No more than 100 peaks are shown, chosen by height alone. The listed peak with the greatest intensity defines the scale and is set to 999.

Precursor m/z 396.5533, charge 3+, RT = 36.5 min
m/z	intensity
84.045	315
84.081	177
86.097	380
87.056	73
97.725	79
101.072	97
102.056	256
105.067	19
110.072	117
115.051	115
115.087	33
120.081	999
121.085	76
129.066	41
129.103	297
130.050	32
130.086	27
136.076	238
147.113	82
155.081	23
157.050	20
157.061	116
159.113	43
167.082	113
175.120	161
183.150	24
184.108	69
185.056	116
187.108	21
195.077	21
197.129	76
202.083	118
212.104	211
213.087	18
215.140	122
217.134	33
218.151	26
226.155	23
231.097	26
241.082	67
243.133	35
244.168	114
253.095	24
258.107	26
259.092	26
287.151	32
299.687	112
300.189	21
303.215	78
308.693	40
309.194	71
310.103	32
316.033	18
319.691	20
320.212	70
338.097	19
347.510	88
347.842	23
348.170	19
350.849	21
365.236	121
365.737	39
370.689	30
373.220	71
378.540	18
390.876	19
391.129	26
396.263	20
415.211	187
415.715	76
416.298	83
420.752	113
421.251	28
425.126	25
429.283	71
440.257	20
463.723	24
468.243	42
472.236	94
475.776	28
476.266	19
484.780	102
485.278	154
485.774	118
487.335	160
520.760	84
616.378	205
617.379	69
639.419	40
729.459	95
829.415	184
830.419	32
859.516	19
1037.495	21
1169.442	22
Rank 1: SNQEIEAIKR, 99%
PTMs: none
Chemical formula: C49H86N16O18
Theoretical neutral mass: 1186.6306 Da
Intensity explained: 37%
Bonds covered: 7 of 9
Species: Nematostella vectensis
Observed mass: 1186.638 Da
Identified fragments: imm(E-H2O) 84.045, imm(K-NH3) 84.081, imm(L/I) 86.097, imm(N) 87.056, imm(Q) 101.072, imm(E) 102.056, y1 175.120, b2-NH3 185.056, b2 202.083, y4++ 244.168, y5-H2O++ 299.687, y5-H2O++ isotope 300.189, y2 303.215, y5++ 308.693, y6++ 365.236, y6++ isotope 365.737, parent-NH3+++ 390.876, y3 416.298, y7-H2O++ 420.752, y7-H2O++ isotope 421.251, y8-H2O++ 484.780, y4 487.335, y5 616.378, y5 isotope 617.379, y6 729.459

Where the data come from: Species sampled: Nematostella vectensis. Sample details: material: whole polyps (3 females pooled); strain: North Carolina population; treatment: control (20 °C, normal conditions). Proteins were subjected to digestion with trypsin. Spectra were recorded on Q Exactive using HCD fragmentation.